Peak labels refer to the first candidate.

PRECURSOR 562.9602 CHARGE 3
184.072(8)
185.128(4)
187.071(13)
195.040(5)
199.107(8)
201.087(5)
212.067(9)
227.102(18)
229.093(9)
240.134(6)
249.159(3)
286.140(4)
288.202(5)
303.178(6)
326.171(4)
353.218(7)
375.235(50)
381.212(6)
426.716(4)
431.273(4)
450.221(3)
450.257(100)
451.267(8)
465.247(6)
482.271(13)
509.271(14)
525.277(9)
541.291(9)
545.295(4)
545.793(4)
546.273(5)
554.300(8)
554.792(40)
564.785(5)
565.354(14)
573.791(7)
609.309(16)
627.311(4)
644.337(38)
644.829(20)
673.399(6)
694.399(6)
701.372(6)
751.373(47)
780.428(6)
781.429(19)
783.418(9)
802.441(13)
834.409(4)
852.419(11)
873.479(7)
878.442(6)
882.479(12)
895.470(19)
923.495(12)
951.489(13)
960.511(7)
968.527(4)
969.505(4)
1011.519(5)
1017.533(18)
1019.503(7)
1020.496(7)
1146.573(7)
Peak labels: 303.18 (y2 +QR); 431.27 (y3 +K); 673.40 (y5 +EL); 802.44 (y6 +E); 873.48 (y7 +A); 960.51 (y8 +S); 1017.53 (y9 +G); 509.27 (y9++); 1146.57 (y10 +E); 573.79 (y10++); 609.31 (y11++ +A); 644.83 (y12++ +A); 701.37 (y13++ +I); 187.07 (b2 +EG); 286.14 (b3 +V); 564.79 (y10-H2O++); 381.21 (b4-H2O)
Best match: EGVIAAEGSAEELKQR
Posterior probability: 99%
Runners-up: none
Mods: none
Elemental formula: C70H119N21O27
Precursor mass error: +0.2 ppm
Share of listed intensity explained: 21%
Bonds covered: 12 of 15
Source protein: ABC-type drug export system, ATP-binding protein (CT0184, Q8KFY6)
Residues: 216-231
Residues whose order the peaks leave open: E1-G2, E12-L13, Q15-R16

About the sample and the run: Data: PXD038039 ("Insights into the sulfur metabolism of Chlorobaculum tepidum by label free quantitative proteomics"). The analysed material came from Chlorobaculum tepidum TLS. Sample conditions: material: extracellular sulfur globules; time: 20 hours post incubation. Peptides were generated by digestion with trypsin. Peptide fragmentation: HCD.